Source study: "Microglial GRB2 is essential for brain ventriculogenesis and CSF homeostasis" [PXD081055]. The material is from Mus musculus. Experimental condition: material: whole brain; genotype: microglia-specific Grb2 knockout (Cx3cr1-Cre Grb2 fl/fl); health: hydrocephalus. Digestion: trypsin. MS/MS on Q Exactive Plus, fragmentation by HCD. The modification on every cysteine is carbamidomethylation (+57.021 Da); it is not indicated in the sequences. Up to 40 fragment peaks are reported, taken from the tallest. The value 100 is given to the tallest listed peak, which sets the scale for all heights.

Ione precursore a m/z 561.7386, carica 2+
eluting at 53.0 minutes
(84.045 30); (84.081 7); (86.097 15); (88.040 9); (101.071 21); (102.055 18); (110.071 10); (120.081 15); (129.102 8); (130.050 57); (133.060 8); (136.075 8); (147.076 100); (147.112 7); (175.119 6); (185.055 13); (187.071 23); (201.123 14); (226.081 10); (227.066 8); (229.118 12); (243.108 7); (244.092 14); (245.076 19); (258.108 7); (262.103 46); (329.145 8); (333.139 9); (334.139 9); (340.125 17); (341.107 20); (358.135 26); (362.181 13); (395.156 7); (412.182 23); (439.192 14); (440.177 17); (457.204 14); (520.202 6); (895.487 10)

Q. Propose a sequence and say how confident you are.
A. QNDVFGEADQ
Confidence: 0.99

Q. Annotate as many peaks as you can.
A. [(147.076, "y1"), (262.103, "y2"), (333.139, "y3"), (243.108, "b2"), (358.135, "b3"), (457.204, "b4"), (130.050, "y1-NH3"), (244.092, "y2-H2O"), (245.076, "y2-NH3"), (226.081, "b2-NH3"), (340.125, "b3-H2O"), (341.107, "b3-NH3"), (439.192, "b4-H2O"), (440.177, "b4-NH3"), (101.071, "a1"), (187.071, "int GE"), (258.108, "int GEA"), (329.145, "int NDV"), (334.139, "int FGE"), (84.045, "Imm-E-H2O"), (88.040, "Imm-D"), (102.055, "Imm-E"), (120.081, "Imm-F")]

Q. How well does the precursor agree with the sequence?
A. The theoretical m/z is 561.7385, which gives an error of +0.1 ppm.